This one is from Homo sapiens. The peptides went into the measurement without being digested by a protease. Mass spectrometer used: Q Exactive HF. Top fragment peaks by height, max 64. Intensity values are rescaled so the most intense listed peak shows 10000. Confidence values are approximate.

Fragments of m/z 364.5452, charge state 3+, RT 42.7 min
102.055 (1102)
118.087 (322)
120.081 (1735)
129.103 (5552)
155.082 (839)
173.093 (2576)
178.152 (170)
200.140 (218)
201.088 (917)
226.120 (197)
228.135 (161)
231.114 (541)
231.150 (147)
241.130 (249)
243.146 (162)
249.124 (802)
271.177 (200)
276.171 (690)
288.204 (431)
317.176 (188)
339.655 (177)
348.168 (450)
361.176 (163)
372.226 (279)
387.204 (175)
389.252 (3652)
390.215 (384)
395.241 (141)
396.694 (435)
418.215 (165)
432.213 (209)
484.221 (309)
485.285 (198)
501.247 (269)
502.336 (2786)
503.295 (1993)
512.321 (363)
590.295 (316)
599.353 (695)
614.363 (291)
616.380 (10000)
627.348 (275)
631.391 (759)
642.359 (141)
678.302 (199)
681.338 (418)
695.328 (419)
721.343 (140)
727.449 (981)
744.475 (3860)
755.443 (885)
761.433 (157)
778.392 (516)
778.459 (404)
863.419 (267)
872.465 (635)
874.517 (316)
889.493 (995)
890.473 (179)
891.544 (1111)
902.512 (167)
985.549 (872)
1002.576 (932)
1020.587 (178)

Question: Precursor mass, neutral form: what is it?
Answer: 1090.614 Da, where the mass equals 3 times (m/z − 1.00728).

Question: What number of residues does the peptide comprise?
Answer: Number of residues: 9.

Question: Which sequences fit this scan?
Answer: AEFKNITRI
Assignment confidence: secure

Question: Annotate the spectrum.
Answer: 288.20 (y2), 389.25 (y3), 502.34 (y4), 616.38 (y5), 744.48 (y6), 891.54 (y7), 1020.59 (y8), 201.09 (b2), 590.30 (b5), 271.18 (y2-NH3), 372.23 (y3-NH3), 599.35 (y5-NH3), 727.45 (y6-NH3), 874.52 (y7-NH3), 1002.58 (y8-H2O), 173.09 (a2), 200.14 (internal NI-CO), 228.14 (internal NI), 243.15 (internal KN), 276.17 (internal FK), 390.22 (internal FKN), 485.29 (internal NITR), 102.06 (imm E), 120.08 (imm F)

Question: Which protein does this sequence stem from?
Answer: Rab proteins geranylgeranyltransferase component A 1 (CHM, P24386), residues 255 to 263.